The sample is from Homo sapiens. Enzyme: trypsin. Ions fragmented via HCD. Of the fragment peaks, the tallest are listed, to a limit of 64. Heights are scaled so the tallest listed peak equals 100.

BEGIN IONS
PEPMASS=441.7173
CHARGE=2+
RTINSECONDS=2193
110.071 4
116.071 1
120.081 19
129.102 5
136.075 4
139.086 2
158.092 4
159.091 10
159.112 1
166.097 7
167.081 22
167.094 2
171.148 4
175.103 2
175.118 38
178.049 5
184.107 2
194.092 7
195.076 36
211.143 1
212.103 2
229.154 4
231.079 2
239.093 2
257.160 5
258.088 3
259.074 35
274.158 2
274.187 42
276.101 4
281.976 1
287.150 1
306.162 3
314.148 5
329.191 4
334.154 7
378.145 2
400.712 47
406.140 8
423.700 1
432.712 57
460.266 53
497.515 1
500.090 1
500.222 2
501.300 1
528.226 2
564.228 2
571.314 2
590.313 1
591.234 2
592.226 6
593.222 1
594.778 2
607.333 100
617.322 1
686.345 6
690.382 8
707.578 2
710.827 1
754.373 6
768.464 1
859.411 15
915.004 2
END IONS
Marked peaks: 175.12 y1 +R, 274.19 y2 +V, 460.27 y3 +W, 607.33 y4 +F, 754.37 y5 +M[Oxidation], 276.10 b2 +QM[Oxidation], 158.09 y1-NH3, 257.16 y2-NH3, 590.31 y4-NH3, 212.10 b2-CH4SO, 258.09 b2-H2O, 259.07 b2-NH3, 406.14 b3-NH3, 591.23 b4-H2O, 592.23 b4-NH3, 432.71 p-H2O(2+), 306.16 FW-CO internal, 334.15 FW internal, 120.08 imm(F), 159.09 imm(W)
Putative IDs:
#1 QM[Oxidation]FWVR - 99%
PTMs: oxidation on M2; Error: -2.0 ppm; Protein match: Acyl-coenzyme A thioesterase 8 (ACOT8, O14734); Residues: 205-210; Precursor neutral mass: 881.420 Da; Order taken from the database: none